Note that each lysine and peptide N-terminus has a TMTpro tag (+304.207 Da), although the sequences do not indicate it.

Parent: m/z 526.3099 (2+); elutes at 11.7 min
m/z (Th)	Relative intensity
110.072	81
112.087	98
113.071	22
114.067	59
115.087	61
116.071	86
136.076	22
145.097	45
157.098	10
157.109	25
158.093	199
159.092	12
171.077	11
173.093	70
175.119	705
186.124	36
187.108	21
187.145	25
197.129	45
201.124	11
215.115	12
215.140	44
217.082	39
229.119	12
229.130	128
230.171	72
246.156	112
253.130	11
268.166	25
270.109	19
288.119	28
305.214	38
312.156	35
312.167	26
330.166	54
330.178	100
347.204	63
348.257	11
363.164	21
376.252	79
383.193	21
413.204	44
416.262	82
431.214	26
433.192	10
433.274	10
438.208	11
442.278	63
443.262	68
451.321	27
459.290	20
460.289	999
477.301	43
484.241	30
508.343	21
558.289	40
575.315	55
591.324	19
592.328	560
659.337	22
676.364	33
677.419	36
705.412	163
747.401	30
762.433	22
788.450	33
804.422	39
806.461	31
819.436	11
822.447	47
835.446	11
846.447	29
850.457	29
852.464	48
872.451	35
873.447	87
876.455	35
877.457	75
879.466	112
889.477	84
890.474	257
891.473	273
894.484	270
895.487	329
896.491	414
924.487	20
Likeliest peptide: ATDLTAR
How sure: near certain, 99%
Chemical formula: C38[13C]7H79N11[15N]2O15
Monoisotopic mass: 1050.5994 Da
Error: +5.5 ppm
Intensity explained: 57%
Backbone bonds with an ion: 6 of 6
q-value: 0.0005
Protein: Pyridoxal-dependent decarboxylase domain-containing protein 1 (Pdxdc1, Q99K01)
Organism: Mus musculus
Neutral mass: 1050.605 Da
Residues whose order the peaks leave open: none
Fragment annotation: 460.289: y4, 175.119: y1, 592.328: b3, 158.093: y1-NH3, 705.412: b4, 229.130: y2-NH3, 246.156: y2, 330.178: y3-NH3, 112.087: imm. R-NH3, 376.252: b1, 173.093: int(TA), 443.262: y4-NH3, 347.204: y3, 442.278: y4-H2O, 575.315: y5, 330.166: int(TDL), 197.129: int(LT-H2O), 145.097: int(TA-CO), 215.140: int(LT), 477.301: b2, 558.289: y5-NH3, 217.082: int(TD), 305.214: tag ion, 677.419: a4, 312.156: int(TDL-H2O), 788.450: b5-H2O, 676.364: y6, 806.461: b5, 431.214: int(TDLT), 187.145: int(LT-CO), 157.109: y1-H2O, 659.337: y6-NH3, 459.290: b2-H2O, 229.119: int(DL), 348.257: a1, 201.124: int(DL-CO)

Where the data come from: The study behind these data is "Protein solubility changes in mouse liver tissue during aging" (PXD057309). Species of origin: Mus musculus. Sample conditions: run type: fraction series; material: liver; fraction: 22. Proteolysis was carried out with trypsin. Mass spectrometer Orbitrap Exploris 480, fragmentation HCD.